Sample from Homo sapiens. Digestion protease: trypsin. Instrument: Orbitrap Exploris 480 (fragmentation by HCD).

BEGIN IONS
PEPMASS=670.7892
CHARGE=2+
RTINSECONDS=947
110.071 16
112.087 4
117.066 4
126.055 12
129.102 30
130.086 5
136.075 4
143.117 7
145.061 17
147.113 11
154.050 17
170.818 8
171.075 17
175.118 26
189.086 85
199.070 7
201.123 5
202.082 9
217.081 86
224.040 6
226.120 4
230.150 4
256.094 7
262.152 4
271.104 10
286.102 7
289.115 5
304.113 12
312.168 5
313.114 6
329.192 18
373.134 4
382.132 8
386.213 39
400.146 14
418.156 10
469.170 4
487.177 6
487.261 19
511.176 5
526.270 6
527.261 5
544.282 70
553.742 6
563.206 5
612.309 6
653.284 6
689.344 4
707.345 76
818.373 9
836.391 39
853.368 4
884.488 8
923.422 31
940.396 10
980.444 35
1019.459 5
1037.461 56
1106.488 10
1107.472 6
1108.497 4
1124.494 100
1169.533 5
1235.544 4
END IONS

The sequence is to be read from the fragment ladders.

The uncharged mass of the precursor at m/z 670.7892 (2+) is 1339.564 Da.

Here is the y series, read from the C-terminus and starting from water plus a proton (19.018):
y1 175.118: +156.100 = R
y3 329.192: +154.074 = possibly G + P (order not shown)
y4 386.213: +57.021 = G
y5 487.261: +101.048 = T
y6 544.282: +57.021 = G
y7 707.345: +163.063 = Y
y8 836.391: +129.046 = E
y9 923.422: +87.031 = S
y10 980.444: +57.022 = G
y11 1037.461: +57.017 = G
y12 1124.494: +87.033 = S
Going from the last y ion to the whole peptide (MH+): 216.08 = possibly C + L/I, or D + T, or E + S (order not shown)

b ladder, read from the N-terminal end, beginning with a proton (1.007):
b2 217.081: +216.074 = possibly C + L/I, or D + T, or E + S (order not shown)
b3 304.113: +87.032 = S
b 418.156: +114.043 = a mass that would fit N, or G + G

Reading, N- to C-terminus: (216.074 Da)SGGSEYGTG(154.074 Da)R (unresolved stretches are given as masses).

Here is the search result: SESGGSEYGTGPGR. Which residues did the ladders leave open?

216.074: SE, 216.075 by calculation
154.074: PG, 154.074 by calculation
Whole peptide: calculated 1339.564 Da, measured 1339.564.

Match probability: 99%
Peak labels: 112.087 (R-NH3 immonium), 117.066 (internal SG-CO), 136.075 (Y immonium), 145.061 (internal SG), 175.118 (y1), 189.086 (a2), 199.070 (b2-H2O), 202.082 (internal SGG), 217.081 (b2), 286.102 (b3-H2O), 289.115 (internal SGGS), 304.113 (b3), 312.168 (y3-NH3), 329.192 (y3), 386.213 (y4), 400.146 (b5-H2O), 418.156 (b5), 487.177 (b6-H2O), 487.261 (y5), 526.270 (y6-H2O), 527.261 (y6-NH3), 544.282 (y6), 553.742 (y12-H2O 2+), 707.345 (y7), 818.373 (y8-H2O), 836.391 (y8), 923.422 (y9), 980.444 (y10), 1019.459 (y11-H2O), 1037.461 (y11), 1106.488 (y12-H2O), 1107.472 (y12-NH3), 1124.494 (y12)